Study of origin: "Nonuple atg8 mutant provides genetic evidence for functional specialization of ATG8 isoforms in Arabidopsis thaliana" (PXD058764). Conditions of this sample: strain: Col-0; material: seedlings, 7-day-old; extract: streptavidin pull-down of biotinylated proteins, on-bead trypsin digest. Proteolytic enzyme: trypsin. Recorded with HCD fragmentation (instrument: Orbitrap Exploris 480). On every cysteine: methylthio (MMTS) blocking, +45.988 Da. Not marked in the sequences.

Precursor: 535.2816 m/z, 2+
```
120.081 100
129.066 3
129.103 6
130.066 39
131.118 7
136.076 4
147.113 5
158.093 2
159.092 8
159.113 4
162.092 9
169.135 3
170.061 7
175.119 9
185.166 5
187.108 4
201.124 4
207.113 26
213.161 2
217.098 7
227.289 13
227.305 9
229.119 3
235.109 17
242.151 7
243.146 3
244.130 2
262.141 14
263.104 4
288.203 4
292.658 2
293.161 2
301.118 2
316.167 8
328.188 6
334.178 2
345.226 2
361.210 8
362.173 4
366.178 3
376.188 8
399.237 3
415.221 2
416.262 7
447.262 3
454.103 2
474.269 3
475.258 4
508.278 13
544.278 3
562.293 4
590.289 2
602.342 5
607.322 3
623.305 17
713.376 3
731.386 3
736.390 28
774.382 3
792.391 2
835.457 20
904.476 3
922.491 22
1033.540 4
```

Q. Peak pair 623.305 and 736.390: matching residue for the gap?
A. The interval measures 113.085 and matches leucine or isoleucine (L/I), residue mass 113.084.

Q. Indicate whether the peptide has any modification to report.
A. No reportable modification.

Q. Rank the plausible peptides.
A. FSVLDFVDK
P(correct): 99%
Alternatives: none in contention

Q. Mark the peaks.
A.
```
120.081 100 imm(F)
129.066 3 ?
129.103 6 y1-H2O
130.066 39 ?
131.118 7 ?
136.076 4 ?
147.113 5 y1
158.093 2 ?
159.092 8 ?
159.113 4 internal SV-CO
162.092 9 ?
169.135 3 ?
170.061 7 ?
175.119 9 ?
185.166 5 internal VL-CO
187.108 4 internal SV
201.124 4 internal LD-CO
207.113 26 a2
213.161 2 internal VL
217.098 7 b2-H2O
227.289 13 ?
227.305 9 ?
229.119 3 internal LD
235.109 17 b2
242.151 7 ?
243.146 3 ?
244.130 2 y2-H2O
262.141 14 y2
263.104 4 internal DF
288.203 4 ?
292.658 2 ?
293.161 2 ?
301.118 2 ?
316.167 8 b3-H2O
328.188 6 internal VLD
334.178 2 b3
345.226 2 ?
361.210 8 y3
362.173 4 internal DFV
366.178 3 ?
376.188 8 internal LDF
399.237 3 ?
415.221 2 internal SVLD
416.262 7 ?
447.262 3 b4
454.103 2 ?
474.269 3 ?
475.258 4 internal VLDF
508.278 13 y4
544.278 3 b5-H2O
562.293 4 b5
590.289 2 ?
602.342 5 ?
607.322 3 ?
623.305 17 y5
713.376 3 ?
731.386 3 ?
736.390 28 y6
774.382 3 ?
792.391 2 ?
835.457 20 y7
904.476 3 y8-H2O
922.491 22 y8
1033.540 4 ?
```

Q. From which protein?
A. Protein RRP6-like 2 (RRP6L2, A9LLI7), residues 234 to 242; number of other genes with the same peptide: 4.